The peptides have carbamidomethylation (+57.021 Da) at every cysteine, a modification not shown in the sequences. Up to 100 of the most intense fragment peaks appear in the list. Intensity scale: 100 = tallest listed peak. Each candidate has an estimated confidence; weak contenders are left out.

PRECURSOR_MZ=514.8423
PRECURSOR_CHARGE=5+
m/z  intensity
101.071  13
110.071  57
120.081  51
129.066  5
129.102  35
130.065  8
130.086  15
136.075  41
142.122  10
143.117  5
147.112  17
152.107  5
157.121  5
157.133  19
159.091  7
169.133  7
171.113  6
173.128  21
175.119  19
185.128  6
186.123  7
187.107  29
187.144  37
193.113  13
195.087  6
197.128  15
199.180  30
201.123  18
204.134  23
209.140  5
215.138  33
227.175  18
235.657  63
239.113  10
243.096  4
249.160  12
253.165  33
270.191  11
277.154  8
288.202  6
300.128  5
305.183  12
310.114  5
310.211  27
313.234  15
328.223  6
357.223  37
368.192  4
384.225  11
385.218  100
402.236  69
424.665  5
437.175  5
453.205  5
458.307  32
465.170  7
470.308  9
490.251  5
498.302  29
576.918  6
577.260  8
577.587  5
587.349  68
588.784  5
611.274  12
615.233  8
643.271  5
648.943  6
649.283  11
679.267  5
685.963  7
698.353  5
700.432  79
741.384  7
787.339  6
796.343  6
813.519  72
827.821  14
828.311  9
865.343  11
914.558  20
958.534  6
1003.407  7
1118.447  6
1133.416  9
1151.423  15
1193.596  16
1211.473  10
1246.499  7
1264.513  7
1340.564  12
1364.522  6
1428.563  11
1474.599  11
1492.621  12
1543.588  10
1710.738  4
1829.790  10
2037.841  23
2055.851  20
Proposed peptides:
* LRDIQDTHVDLLGNDYFDPTGK + a calcium ion in place of two protons (+37.947 Da) (site open), 90%
Ion assignments: 101.071 = imm(Q), 110.071 = imm(H), 120.081 = imm(F), 129.102 = y_1-18, 130.086 = y_1-17, 136.075 = imm(Y), 143.117 = int LG-28, 147.112 = y_1, 171.113 = int LG, 186.123 = y_2-18, 187.107 = y_2-17, 193.113 = b_3(2+), 199.180 = int LL-28, 204.134 = y_2, 227.175 = int LL, 239.113 = int TH, 253.165 = b_2-17, 270.191 = b_2, 305.183 = y_3, 357.223 = a_3, 368.192 = b_3-17, 384.225 = y_4-18, 385.218 = b_3, 402.236 = y_4, 424.665 = y_7-17(2+), 453.205 = int DTHV, 470.308 = a_4, 490.251 = b_8(2+), 498.302 = b_4, 576.918 = y_15(3+), 588.784 = b_10-17(2+), 648.943 = y_17(3+), 649.283 = y_17(3+) isotope, 741.384 = b_6, 787.339 = y_14-18(2+), 796.343 = y_14(2+), 865.343 = y_7, 1133.416 = y_10-18, 1151.423 = y_10, 1193.596 = b_10, 1246.499 = y_11-18, 1264.513 = y_11, 1474.599 = y_13-18, 1492.621 = y_13, 1710.738 = y_15-18, 1829.790 = y_16, 2055.851 = y_18-17

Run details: Proteins were cut into peptides with trypsin. Which instrument? Q Exactive. Multiply charged fragments may be listed at their singly charged m/z, since the data were charge-deconvoluted.